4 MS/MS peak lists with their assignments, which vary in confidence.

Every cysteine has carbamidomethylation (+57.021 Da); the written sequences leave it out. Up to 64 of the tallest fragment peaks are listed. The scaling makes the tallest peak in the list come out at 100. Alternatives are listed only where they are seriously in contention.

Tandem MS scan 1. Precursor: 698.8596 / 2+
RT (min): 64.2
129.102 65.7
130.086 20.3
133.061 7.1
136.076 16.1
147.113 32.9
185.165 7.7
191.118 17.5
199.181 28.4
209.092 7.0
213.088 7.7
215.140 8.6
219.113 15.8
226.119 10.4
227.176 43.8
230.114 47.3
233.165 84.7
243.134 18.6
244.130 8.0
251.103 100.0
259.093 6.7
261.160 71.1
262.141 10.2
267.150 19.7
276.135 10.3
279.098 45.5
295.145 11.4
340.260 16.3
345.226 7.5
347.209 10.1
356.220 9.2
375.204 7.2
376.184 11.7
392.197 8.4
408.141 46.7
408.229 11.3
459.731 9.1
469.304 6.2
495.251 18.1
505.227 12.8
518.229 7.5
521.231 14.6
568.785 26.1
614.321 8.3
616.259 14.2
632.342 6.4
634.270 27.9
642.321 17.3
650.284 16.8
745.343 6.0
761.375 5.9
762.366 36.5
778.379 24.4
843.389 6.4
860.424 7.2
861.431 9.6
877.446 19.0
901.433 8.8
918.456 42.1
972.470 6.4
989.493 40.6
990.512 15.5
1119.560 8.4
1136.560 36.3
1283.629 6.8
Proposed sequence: IFFAGVKEENDK
Match probability: 99%
Runners-up: none close
Error: +0.9 ppm
Explained intensity: 55%
Backbone bonds with an ion: 11 of 11
Source protein: Phosphoribosylamine--glycine ligase (purD, Q8REV7)
Location: 363-374
Protein's organism: Fusobacterium nucleatum
Order not fixed by the main ion series: none
Fragment annotation: 147.113 -> y1 | 262.141 -> y2 | 376.184 -> y3 | 505.227 -> y4 | 634.270 -> y5 | 762.366 -> y6 | 861.431 -> y7 | 918.456 -> y8 | 459.731 -> y8++ | 989.493 -> y9 | 495.251 -> y9++ | 1136.560 -> y10 | 568.785 -> y10++ | 1283.629 -> y11 | 642.321 -> y11++ | 261.160 -> b2 | 408.229 -> b3 | 129.102 -> y1-H2O | 130.086 -> y1-NH3 | 244.130 -> y2-H2O | 616.259 -> y5-H2O | 745.343 -> y6-NH3 | 901.433 -> y8-NH3 | 972.470 -> y9-NH3 | 233.165 -> a2 | 191.118 -> int(FA-CO) | 219.113 -> int(FA) | 259.093 -> int(EE) | 267.150 -> int(FF-CO) | 276.135 -> int(FAG) | 295.145 -> int(FF) | 375.204 -> int(FAGV)

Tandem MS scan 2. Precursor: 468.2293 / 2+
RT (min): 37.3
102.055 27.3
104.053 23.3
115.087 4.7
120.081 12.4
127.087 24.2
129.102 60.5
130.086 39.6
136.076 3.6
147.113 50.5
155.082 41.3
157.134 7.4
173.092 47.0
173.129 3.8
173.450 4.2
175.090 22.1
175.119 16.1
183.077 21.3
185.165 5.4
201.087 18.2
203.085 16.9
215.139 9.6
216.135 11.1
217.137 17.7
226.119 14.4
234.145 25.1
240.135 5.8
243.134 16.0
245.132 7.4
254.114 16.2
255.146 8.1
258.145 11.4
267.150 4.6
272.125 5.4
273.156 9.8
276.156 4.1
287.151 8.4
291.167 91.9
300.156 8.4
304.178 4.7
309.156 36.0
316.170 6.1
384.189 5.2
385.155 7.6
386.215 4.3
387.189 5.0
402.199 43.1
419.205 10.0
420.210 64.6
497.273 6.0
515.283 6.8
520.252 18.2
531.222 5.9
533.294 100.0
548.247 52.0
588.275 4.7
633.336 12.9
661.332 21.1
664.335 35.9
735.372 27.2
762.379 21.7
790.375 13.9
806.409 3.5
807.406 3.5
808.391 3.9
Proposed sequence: EAAMLEGSK
Match probability: 99%
Runners-up: none close
Error: +1.1 ppm
Explained intensity: 69%
Backbone bonds with an ion: 8 of 8
Source protein: Phosphoribosylamine--glycine ligase (purD, Q8REV7)
Location: 95-103
Protein's organism: Fusobacterium nucleatum
Order not fixed by the main ion series: none
Fragment annotation: 147.113 -> y1 | 234.145 -> y2 | 291.167 -> y3 | 420.210 -> y4 | 533.294 -> y5 | 267.150 -> y5++ | 664.335 -> y6 | 735.372 -> y7 | 806.409 -> y8 | 201.087 -> b2 | 272.125 -> b3 | 129.102 -> y1-H2O | 130.086 -> y1-NH3 | 216.135 -> y2-H2O | 273.156 -> y3-H2O | 402.199 -> y4-H2O | 515.283 -> y5-H2O | 258.145 -> y5-H2O++ | 183.077 -> b2-H2O | 254.114 -> b3-H2O | 385.155 -> b4-H2O | 102.055 -> a1 | 173.092 -> a2 | 175.090 -> int(AM-CO) | 203.085 -> int(AM) | 215.139 -> int(LE-CO) | 217.137 -> int(ML-CO) | 243.134 -> int(LE) | 245.132 -> int(ML) | 300.156 -> int(LEG) | 316.170 -> int(AML) | 387.189 -> int(LEGS) | 104.053 -> imm(M) | 807.406 -> y8 isotope
Looks chimeric with: FRDELEK/2 at m/z 468.74, with 276.156 -> y2 | 304.178 -> b2 | 419.205 -> b3 | 548.247 -> b4 | 661.332 -> b5 | 790.375 -> b6

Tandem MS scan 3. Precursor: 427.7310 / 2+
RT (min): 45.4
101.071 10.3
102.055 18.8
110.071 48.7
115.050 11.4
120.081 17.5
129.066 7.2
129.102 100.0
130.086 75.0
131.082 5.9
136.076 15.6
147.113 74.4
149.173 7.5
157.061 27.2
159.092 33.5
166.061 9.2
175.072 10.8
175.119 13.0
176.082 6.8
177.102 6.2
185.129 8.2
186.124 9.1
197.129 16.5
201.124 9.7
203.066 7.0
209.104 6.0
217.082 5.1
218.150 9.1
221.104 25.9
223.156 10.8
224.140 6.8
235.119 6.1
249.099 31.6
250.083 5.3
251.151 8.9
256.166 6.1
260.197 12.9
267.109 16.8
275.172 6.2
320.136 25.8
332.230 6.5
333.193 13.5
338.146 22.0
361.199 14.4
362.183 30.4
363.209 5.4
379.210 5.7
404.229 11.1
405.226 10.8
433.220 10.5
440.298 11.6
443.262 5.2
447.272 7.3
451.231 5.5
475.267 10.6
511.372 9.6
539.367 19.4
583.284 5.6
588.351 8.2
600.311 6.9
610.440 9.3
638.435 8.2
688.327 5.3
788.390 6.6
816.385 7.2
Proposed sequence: EHAIAWK
Match probability: 50%
Runners-up: EHALAWK, probability 50%
These differ only by I and L, which have the same mass.
Fragment annotation (first sequence): 147.113 -> y1 | 333.193 -> y2 | 404.229 -> y3 | 588.351 -> y5 | 363.209 -> y6++ | 267.109 -> b2 | 338.146 -> b3 | 451.231 -> b4 | 129.102 -> y1-H2O | 130.086 -> y1-NH3 | 249.099 -> b2-H2O | 320.136 -> b3-H2O | 433.220 -> b4-H2O | 102.055 -> a1 | 185.129 -> int(AI) | 209.104 -> int(HA) | 256.166 -> int(AIA) | 110.071 -> imm(H) | 159.092 -> imm(W)

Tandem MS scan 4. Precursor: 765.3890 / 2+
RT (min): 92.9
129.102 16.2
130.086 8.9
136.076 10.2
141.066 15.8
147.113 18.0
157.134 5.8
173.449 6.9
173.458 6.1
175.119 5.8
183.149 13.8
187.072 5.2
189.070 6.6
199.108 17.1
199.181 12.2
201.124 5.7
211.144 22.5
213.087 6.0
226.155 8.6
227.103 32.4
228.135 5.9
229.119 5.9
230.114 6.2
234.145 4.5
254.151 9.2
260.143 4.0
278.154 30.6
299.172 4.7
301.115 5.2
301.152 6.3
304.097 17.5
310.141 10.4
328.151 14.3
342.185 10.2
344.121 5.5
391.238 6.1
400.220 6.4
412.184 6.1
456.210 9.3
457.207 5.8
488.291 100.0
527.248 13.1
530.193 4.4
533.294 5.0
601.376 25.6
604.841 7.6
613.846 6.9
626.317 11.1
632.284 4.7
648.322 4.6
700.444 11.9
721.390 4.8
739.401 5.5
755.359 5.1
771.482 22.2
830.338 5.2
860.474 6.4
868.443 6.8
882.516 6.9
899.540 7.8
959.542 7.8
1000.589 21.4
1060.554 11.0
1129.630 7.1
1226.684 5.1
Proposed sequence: MGDPETQAVLPLMK
Match probability: 99%
Runners-up: none close
Error: +0.3 ppm
Explained intensity: 73%
Backbone bonds with an ion: 12 of 13
Source protein: Phosphoribosylamine--glycine ligase (purD, Q8REV7)
Location: 288-301
Protein's organism: Fusobacterium nucleatum
Order not fixed by the main ion series: M1-G2
Fragment annotation: 147.113 -> y1 | 278.154 -> y2 | 391.238 -> y3 | 488.291 -> y4 | 601.376 -> y5 | 700.444 -> y6 | 771.482 -> y7 | 899.540 -> y8 | 1000.589 -> y9 | 1129.630 -> y10 | 1226.684 -> y11 | 613.846 -> y11++ | 189.070 -> b2 | 304.097 -> b3 | 530.193 -> b5 | 830.338 -> b8 | 129.102 -> y1-H2O | 130.086 -> y1-NH3 | 260.143 -> y2-H2O | 882.516 -> y8-NH3 | 604.841 -> y11-H2O++ | 183.149 -> int(LP-CO) | 199.108 -> int(PE-CO) | 211.144 -> int(LP) | 213.087 -> int(DP) | 227.103 -> int(PE) | 230.114 -> int(TQ) | 299.172 -> int(QAV) | 301.152 -> int(TQA) | 310.141 -> int(PET-H2O) | 328.151 -> int(PET) | 342.185 -> int(PLM) | 400.220 -> int(TQAV) | 456.210 -> int(PETQ) | 527.248 -> int(PETQA) | 626.317 -> int(PETQAV)
Looks chimeric with: INNDIVVLDADLSK/2 at m/z 764.92, with 228.135 -> b2 | 234.145 -> y2 | 457.207 -> b4 | 533.294 -> y5 | 648.322 -> y6 | 860.474 -> y8 | 959.542 -> y9

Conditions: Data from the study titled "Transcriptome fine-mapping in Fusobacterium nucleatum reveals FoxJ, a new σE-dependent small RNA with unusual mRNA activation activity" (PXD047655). Species: Fusobacterium nucleatum subsp. nucleatum ATCC 23726. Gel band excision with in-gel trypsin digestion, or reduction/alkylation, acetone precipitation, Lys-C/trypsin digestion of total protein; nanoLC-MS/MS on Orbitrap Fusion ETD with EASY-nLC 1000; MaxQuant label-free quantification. The enzyme used for digestion was trypsin. The fragmentation method was HCD, and the measurements were made on Orbitrap Fusion.